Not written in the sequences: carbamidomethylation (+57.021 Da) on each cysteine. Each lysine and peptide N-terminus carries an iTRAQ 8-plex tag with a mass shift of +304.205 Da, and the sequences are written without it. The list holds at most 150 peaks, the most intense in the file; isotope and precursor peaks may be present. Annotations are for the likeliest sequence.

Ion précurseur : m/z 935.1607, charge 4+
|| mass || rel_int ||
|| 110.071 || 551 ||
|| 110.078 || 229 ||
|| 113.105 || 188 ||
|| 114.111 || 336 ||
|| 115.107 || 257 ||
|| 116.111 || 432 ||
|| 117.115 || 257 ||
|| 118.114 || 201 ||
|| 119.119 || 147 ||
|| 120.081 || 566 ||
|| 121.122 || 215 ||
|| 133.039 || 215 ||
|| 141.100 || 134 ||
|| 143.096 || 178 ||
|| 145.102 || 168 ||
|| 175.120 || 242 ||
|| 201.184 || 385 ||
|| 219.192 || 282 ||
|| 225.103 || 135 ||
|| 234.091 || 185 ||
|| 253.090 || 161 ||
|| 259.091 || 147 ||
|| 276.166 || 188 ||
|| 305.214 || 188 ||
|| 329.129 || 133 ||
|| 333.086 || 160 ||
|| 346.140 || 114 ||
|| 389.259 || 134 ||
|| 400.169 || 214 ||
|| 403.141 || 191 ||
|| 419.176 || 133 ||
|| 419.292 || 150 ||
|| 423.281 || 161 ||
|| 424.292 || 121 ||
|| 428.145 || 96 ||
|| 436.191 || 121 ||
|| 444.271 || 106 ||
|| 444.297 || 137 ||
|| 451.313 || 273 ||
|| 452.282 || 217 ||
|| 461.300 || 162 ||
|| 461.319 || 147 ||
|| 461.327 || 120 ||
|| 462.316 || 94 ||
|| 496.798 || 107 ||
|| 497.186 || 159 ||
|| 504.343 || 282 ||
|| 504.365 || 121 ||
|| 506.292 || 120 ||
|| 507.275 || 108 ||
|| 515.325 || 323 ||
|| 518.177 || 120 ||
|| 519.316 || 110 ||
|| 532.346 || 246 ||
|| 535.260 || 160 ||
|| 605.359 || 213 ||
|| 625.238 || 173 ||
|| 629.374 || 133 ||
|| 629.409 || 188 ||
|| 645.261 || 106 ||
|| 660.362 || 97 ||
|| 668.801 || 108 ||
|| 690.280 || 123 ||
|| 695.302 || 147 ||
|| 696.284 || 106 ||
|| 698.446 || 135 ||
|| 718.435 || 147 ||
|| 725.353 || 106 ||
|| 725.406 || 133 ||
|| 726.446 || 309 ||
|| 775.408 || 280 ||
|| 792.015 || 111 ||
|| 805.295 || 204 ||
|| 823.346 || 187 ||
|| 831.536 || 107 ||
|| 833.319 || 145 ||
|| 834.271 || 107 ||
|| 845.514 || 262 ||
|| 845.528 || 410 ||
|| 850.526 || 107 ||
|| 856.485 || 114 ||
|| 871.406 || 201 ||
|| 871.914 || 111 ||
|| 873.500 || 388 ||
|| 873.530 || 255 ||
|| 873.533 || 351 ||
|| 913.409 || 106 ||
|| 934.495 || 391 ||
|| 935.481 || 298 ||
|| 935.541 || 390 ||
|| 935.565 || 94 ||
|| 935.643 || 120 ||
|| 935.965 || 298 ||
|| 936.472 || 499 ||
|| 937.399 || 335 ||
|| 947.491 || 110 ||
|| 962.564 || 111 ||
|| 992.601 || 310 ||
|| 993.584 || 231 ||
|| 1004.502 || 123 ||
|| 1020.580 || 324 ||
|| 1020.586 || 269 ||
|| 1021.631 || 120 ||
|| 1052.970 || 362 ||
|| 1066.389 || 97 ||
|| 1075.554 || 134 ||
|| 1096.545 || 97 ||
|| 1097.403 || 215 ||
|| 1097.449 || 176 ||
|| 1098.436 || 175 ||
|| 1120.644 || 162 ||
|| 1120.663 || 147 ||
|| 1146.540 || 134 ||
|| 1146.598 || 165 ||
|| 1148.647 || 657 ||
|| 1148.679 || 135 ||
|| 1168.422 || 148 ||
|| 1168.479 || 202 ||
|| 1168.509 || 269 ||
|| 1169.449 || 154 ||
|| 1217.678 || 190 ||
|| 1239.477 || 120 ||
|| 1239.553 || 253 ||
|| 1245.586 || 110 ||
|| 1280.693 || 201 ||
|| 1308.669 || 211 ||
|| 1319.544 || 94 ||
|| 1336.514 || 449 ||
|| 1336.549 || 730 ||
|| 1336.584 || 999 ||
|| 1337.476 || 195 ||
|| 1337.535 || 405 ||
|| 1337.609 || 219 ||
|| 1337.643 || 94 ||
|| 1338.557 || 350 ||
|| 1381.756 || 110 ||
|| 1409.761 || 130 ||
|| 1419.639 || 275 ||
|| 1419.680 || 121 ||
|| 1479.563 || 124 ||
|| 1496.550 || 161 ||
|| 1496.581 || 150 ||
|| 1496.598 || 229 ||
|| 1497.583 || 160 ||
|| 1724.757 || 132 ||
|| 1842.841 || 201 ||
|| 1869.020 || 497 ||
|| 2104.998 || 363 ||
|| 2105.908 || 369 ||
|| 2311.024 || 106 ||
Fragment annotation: y(1) = 175.120; y(2) = 276.166; y(3) = 436.191; y(4) = 535.260; y(5) = 695.302; y(6) = 823.346; y(7) = 937.399; y(8) = 1097.449; y(9) = 1168.479; y(10) = 1239.477; y(11) = 1336.549; y(12) = 1496.581; b(1) = 461.319; b(2) = 532.346; b(3) = 629.409; b(4) = 726.446; b(5) = 873.530; b(6) = 1020.586; b(7) = 1148.647; b(8) = 1308.669; b(12) 2+ = 871.406; b(13) = 1842.841; b(15) 2+ = 1052.970; y(3)-NH3 = 419.176; y(11)-NH3 = 1319.544; y(12)-NH3 = 1479.563; y(24)-H2O 2+ = 1497.583; b(2)-NH3 = 515.325; b(5)-NH3 = 856.485; b(12)-NH3 = 1724.757; b(13)-NH3 2+ = 913.409; a(2) = 504.365; a(5) = 845.528; a(6) = 992.601; internal CPA = 329.129; internal CGD = 333.086; internal CNQ = 403.141; imm(H) = 110.071; cleaved tag = 305.214; tag reporter = 113.105; tag reporter = 114.111; tag reporter = 115.107; tag reporter = 116.111; tag reporter = 117.115; tag reporter = 118.114; tag reporter = 119.119; tag reporter = 121.122; b(12) 2+ isotope = 871.914
Ranking:
- RAPPFFQCTCGDTFDHCPAACNQCVCTR (secure)
Error: +8.3 ppm
Bonds covered: 23 of 27
Order taken from the database: T9-D12, F14-D15

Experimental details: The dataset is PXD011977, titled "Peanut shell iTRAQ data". The sample comes from Arachis hypogaea. Protein digestion was performed with trypsin. Acquisition was done on TripleTOF 5600.